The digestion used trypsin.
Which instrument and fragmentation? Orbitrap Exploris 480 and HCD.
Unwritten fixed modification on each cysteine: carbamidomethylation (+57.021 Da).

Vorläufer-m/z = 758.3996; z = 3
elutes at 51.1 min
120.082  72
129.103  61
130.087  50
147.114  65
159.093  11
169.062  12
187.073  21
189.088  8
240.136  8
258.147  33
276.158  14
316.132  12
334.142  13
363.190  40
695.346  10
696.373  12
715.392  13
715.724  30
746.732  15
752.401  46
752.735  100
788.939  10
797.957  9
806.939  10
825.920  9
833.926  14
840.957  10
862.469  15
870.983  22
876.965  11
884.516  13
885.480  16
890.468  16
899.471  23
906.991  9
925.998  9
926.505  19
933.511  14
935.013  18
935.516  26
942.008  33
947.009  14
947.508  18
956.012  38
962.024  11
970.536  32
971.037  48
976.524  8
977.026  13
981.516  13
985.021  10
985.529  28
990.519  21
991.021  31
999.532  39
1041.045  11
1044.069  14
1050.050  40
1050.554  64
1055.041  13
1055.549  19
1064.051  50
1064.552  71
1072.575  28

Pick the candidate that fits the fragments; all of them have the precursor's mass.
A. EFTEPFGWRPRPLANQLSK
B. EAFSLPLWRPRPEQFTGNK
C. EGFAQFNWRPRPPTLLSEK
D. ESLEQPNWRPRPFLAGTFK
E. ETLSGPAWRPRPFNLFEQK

C; EGFAQFNWRPRPPTLLSEK. Ion types: b and y; matched: 3 for A, 3 for B, 16 for C, 4 for D and 3 for E.

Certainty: 99%
Fragment ions:
- p-NH3+++, 752.735
- immonium F, 120.082
- b18++ iso1, 1064.552
- y1, 147.114
- y1-H2O, 129.103
- y1-NH3, 130.087
- b18++, 1064.051
- y16++ iso1, 971.037
- p-H2O+++, 752.401
- y3, 363.190
- b17++, 999.532
- b16++, 956.012
- y2-H2O, 258.147
- y16++, 970.536
- b17-NH3++, 991.021
- y18+++ iso1, 715.724
- y18++, 1072.575
- y15++ iso1, 935.516
- b15++, 899.471
- y14++, 870.983
- b17-H2O++, 990.519
- b2, 187.073
- b18-H2O++ iso1, 1055.549
- y15-NH3++, 926.505
- b16-H2O++ iso1, 947.508
- y15++, 935.013
- b15-H2O++, 890.468
- y14-NH3++, 862.469
- y2, 276.158
- b14-H2O++, 833.926
- b16-H2O++, 947.009
- y17++, 1044.069
- y8, 884.516
- b3, 334.142
- b18-H2O++, 1055.041
- y18+++, 715.392
- b3-H2O, 316.132
- b2-H2O, 169.062
- y16-NH3++, 962.024
- immonium W, 159.093
- y13-NH3++, 788.939
- b11++, 695.346